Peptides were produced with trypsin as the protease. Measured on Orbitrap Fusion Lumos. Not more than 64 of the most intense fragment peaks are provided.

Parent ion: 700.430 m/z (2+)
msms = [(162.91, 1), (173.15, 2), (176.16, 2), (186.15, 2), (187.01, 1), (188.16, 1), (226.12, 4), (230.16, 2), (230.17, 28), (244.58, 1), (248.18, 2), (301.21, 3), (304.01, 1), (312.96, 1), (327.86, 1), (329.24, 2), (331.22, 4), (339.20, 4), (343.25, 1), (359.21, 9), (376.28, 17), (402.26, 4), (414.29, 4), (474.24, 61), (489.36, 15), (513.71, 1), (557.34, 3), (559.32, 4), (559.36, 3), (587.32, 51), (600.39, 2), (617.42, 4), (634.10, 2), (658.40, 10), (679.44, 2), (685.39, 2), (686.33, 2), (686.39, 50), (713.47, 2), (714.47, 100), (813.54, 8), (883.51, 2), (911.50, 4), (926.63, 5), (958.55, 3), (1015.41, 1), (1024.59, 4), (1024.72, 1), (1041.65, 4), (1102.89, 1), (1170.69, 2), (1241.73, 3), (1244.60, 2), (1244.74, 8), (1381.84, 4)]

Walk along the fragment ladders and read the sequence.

The precursor is at m/z 700.430, its charge is 2+, and its neutral mass is 1398.845 Da.

y ladder as read from the C-terminus, with water plus a proton (19.018) as the base:
y1 376.28: +357.26 = K(+229.16)
y2 489.36: +113.08 = L/I
y3 617.42: +128.06 = Q
y4 714.47: +97.05 = P
y5 813.54: +99.07 = V
y6 926.63: +113.09 = L/I
y7 1041.65: +115.02 = D
Mass difference, last y ion to MH+: 358.20 = E with the terminal +229.16

Series: b; read from: N-terminus; start: a proton (1.007):
b1 359.21: +358.20 = E with the terminal +229.16
b2 474.24: +115.03 = D
b3 587.32: +113.08 = L/I
b4 686.39: +99.07 = V
b6 911.50: +225.11 = perhaps P + Q (order unknown)
b7 1024.59: +113.09 = L/I
Beyond the last b ion, up to the whole peptide (MH+, less water): 357.25 = K(+229.16)

The peptide comes out as (tmt)-EDLVPQLK(tmt), calculated mass 1398.849 Da. Note that the steps do not separate L from I.

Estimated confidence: 0.99
Labelled peaks: 376.28 [y1 +K(tmt)], 489.36 [y2 +L], 617.42 [y3 +Q], 714.47 [y4 +P], 813.54 [y5 +V], 926.63 [y6 +L], 1041.65 [y7 +D], 359.21 [b1 +(tmt)-E], 474.24 [b2 +D], 587.32 [b3 +L], 686.39 [b4 +V], 911.50 [b6 +PQ], 1024.59 [b7 +L], 600.39 [y3-NH3], 331.22 [a1], 559.32 [a3], 658.40 [a4], 883.51 [a6], 226.12 [internal-PQ], 339.20 [internal-PQL], 230.17 [whole tag]